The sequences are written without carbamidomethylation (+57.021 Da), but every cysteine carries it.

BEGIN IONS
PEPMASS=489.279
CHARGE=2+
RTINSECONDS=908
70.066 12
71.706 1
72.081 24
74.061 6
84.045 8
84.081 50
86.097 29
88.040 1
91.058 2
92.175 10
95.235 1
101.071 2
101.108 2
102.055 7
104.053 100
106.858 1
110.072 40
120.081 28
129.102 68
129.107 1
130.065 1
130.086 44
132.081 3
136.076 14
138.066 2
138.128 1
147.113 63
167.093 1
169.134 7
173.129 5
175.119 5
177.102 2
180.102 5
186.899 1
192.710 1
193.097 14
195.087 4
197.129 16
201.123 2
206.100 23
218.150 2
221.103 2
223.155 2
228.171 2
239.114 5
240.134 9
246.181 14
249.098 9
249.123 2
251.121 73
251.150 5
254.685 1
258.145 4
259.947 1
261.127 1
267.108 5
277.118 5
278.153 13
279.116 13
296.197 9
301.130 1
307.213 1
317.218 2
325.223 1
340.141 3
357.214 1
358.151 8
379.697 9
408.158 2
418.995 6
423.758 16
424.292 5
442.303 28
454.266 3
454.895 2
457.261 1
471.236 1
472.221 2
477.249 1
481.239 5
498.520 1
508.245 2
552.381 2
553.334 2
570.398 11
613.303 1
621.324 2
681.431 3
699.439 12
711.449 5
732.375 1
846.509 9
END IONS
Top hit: MFEKPVVK, probability 99%
Modified residues: none
Formula: C46H76N10O11S
Intensity explained: 69%
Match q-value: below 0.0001
Protein: Polyribonucleotide nucleotidyltransferase (pnp, B6ENE6)
Taxon: Aliivibrio salmonicida
Observed mass: 976.543 Da
Residues the ladder does not order: P5-V6
Matched peaks: 104.053 = immonium M; 251.121 = a2; 129.102 = y1-H2O; 147.113 = y1; 84.081 = immonium K-NH3; 130.086 = y1-NH3; 442.303 = y4; 120.081 = immonium F; 72.081 = immonium V; 197.129 = internal-PV; 423.758 = y7^2; 246.181 = y2; 279.116 = b2; 699.439 = y6; 70.066 = immonium P; 570.398 = y5; 296.197 = internal-PVV; 846.509 = y7; 240.134 = internal-EK-H2O; 84.045 = immonium E-H2O; 169.134 = internal-PV-CO; 102.055 = immonium E; 277.118 = internal-FE; 424.292 = y4-H2O; 258.145 = internal-EK; 681.431 = y6-H2O; 454.266 = internal-EKPV; 408.158 = b3; 249.123 = internal-FE-CO; 101.108 = immonium K; 228.171 = y2-H2O; 732.375 = b6; 325.223 = internal-KPV

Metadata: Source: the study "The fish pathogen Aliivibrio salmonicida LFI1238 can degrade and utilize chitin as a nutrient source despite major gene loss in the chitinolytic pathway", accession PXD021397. The sample under study is from Aliivibrio salmonicida LFI1238. Protein digestion was performed with trypsin. MS2 spectra: HCD, acquired on Q Exactive.